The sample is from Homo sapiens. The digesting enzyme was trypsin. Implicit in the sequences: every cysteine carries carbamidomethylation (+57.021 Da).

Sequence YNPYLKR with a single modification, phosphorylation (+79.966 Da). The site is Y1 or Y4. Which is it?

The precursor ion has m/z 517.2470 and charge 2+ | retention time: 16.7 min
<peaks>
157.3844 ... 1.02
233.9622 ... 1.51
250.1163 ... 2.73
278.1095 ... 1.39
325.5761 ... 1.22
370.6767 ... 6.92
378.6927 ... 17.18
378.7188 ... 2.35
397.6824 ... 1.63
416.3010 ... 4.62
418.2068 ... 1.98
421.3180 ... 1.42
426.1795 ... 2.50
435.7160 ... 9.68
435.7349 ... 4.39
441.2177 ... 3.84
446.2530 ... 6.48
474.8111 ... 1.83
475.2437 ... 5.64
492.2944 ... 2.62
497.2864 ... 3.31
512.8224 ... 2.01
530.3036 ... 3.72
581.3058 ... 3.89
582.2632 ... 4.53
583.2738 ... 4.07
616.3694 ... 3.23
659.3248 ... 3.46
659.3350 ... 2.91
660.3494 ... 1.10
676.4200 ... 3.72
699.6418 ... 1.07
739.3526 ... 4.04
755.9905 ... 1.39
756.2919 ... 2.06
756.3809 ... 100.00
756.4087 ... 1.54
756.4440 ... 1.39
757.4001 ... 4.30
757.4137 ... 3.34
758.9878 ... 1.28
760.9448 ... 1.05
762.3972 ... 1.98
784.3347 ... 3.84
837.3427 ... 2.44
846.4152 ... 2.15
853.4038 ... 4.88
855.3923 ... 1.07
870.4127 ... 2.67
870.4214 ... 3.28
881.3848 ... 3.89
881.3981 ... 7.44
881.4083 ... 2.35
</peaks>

The modification is located at Y4, i.e. YNPY(ph)LKR. Take y5^2+ at 378.6927, y6^2+ at 435.7160 and y5 at 756.3809: this evidence fits Y4 and not Y1.

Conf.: secure, 98%
Peak labels: 416.3010 [y3], 659.3248 [y4], 756.3809 [y5], 378.6927 [y5^2+], 870.4214 [y6], 435.7160 [y6^2+], 278.1095 [b2], 739.3526 [y5-NH3], 853.4038 [y6-NH3], 250.1163 [a2], 582.2632 [int. PY(ph)LK]